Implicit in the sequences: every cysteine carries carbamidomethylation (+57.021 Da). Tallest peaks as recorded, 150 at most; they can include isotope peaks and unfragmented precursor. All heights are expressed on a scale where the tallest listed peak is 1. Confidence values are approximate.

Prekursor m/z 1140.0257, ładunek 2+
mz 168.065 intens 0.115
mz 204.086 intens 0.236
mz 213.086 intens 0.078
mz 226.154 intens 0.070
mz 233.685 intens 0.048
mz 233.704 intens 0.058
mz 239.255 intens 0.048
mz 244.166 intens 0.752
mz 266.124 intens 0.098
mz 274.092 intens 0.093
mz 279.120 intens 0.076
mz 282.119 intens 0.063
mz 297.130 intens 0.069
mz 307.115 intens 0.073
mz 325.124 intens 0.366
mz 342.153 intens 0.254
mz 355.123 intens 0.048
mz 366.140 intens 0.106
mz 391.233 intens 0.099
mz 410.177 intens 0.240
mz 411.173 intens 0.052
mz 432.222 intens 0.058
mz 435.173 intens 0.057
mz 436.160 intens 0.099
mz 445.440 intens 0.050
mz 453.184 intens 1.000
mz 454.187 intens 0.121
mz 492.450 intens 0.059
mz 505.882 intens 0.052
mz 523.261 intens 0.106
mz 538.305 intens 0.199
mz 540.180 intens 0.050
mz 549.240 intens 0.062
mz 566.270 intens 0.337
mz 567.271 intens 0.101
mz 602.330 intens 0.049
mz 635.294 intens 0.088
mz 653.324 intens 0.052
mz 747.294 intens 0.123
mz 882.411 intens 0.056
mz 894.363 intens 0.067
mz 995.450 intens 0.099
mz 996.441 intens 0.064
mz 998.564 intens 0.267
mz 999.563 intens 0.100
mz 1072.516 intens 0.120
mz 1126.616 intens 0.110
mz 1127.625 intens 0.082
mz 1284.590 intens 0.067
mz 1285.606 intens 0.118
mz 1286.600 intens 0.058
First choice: (carb)-GSHQISLDNPDYQQDFFPK
Conf.: 99%
PTMs: carbamylation on the N-terminus; Calculated mass: 2278.0291 Da; Protein's organism: Homo sapiens; Neutral mass: 2278.037 Da; Order not shown by the fragments: G1-H3, S6-N9, P10-D11, Y12-Q14, P18-K19
Fragment matches: 453.18: b4, 244.17: y2, 325.12: b3, 566.27: b5, 538.31: y4, 747.29: int PDYQQD, 454.19: b4 iso1, 1072.52: y8, 567.27: b5 iso1, 436.16: b4-NH3, 995.45: b9, 391.23: y3, 266.12: int HQ, 635.29: b6-H2O, 213.09: int PD, 307.12: b3-H2O, 226.15: y2-H2O, 297.13: a3, 1284.59: y10, 549.24: b5-NH3, 435.17: b4-H2O, 653.32: y5

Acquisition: Organism: Homo sapiens. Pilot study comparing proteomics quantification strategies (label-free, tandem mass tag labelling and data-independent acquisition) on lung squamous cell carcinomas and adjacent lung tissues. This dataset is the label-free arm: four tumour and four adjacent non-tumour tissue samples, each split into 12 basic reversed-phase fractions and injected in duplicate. Sample conditions: material: lung tissue; clinical group: lung squamous cell carcinoma tumor; method: label-free LC-MS/MS, Q Exactive, basic reversed-phase fractionation; fraction: bRPLC fraction 06. Digest: trypsin. Ion dissociation was performed by HCD.